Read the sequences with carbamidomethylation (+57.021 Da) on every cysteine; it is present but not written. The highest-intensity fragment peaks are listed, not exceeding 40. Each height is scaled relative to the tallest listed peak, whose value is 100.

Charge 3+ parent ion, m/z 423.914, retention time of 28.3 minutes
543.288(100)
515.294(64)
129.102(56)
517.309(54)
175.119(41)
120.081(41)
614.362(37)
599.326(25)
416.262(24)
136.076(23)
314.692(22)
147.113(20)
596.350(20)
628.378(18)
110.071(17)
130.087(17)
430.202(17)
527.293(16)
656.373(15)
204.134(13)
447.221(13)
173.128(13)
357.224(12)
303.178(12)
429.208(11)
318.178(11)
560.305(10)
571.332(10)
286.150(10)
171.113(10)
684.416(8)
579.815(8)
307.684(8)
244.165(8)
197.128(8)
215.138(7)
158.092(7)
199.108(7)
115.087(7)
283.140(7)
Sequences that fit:
- LSRGEIPTLQR | 99%
Modifications: none
Elemental formula: C54H96N18O17
Monoisotopic mass: 1268.7201 Da
Matched intensity: 58%
Precursor neutral mass: 1268.720 Da
Assignments:
543.288(100) "b5"
515.294(64) "a5"
129.102(56) "n/a"
517.309(54) "y4"
175.119(41) "y1"
120.081(41) "n/a"
614.362(37) "y5"
599.326(25) "n/a"
416.262(24) "y3"
136.076(23) "n/a"
314.692(22) "n/a"
147.113(20) "n/a"
596.350(20) "y5-H2O"
628.378(18) "a6"
110.071(17) "n/a"
130.087(17) "n/a"
430.202(17) "SRGE internal"
527.293(16) "n/a"
656.373(15) "b6"
204.134(13) "n/a"
447.221(13) "n/a"
173.128(13) "a2"
357.224(12) "b3"
303.178(12) "y2"
429.208(11) "n/a"
318.178(11) "n/a"
560.305(10) "n/a"
571.332(10) "n/a"
286.150(10) "y2-NH3"
171.113(10) "PT-CO internal"
684.416(8) "n/a"
579.815(8) "n/a"
307.684(8) "y5 2+"
244.165(8) "n/a"
197.128(8) "TL-H2O internal"
215.138(7) "TL internal"
158.092(7) "y1-NH3"
199.108(7) "PT internal"
115.087(7) "n/a"
283.140(7) "n/a"

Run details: The sample: run type: standard. Fragmented by HCD. Material: synthetic peptides.